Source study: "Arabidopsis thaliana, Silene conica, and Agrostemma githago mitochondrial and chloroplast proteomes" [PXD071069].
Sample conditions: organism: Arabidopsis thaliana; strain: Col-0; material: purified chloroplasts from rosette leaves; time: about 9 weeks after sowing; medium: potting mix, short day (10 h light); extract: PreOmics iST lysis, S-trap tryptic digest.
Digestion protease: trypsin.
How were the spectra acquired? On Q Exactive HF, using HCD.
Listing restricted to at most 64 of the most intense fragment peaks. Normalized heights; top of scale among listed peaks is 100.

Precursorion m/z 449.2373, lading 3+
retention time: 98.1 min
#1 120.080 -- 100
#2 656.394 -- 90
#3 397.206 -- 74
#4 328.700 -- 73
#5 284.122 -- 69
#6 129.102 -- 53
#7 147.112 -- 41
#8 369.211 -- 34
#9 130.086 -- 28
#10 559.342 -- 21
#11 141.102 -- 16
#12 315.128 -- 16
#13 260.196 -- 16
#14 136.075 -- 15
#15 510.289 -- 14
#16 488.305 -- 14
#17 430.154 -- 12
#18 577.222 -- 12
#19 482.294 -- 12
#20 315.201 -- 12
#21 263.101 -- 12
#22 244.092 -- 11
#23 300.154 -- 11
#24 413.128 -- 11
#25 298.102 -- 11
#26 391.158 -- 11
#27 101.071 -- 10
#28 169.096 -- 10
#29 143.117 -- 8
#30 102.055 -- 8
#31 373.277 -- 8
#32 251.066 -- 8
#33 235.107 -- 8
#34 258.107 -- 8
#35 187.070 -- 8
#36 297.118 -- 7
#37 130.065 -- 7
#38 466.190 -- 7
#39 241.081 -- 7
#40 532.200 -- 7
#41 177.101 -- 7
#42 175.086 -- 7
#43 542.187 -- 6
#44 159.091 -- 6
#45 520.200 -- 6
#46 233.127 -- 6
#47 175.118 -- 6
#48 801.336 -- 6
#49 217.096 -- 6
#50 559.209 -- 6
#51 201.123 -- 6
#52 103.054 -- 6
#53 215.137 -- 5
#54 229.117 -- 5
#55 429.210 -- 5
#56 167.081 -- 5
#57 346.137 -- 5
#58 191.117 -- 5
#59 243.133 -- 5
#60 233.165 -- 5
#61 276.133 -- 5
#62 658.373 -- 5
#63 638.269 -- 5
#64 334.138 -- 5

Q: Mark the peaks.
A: 147.112 y1 +K, 260.196 y2 +I, 373.277 y3 +L, 488.305 y4 +D, 559.342 y5 +A, 656.394 y6 +P, 328.700 y6++, 263.101 b2 +FD, 391.158 b3 +Q, 520.200 b4 +E, 577.222 b5 +G, 129.102 y1-H2O, 130.086 y1-NH3, 559.209 b5-H2O, 235.107 a2, 141.102 PA-CO internal, 169.096 PA internal, 187.070 EG internal, 201.123 DL-CO internal, 229.117 DL internal, 244.092 DQ internal, 258.107 QE internal, 284.122 PAD internal, 297.118 QEG-H2O internal, 300.154 EGL internal, 315.128 QEG internal, 397.206 EGLP internal, 430.154 DQEG internal, 510.289 PADLI internal, 101.071 Imm-Q, 102.055 Imm-E, 120.080 Imm-F

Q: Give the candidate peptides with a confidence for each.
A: FDQEGLPADLIK 99%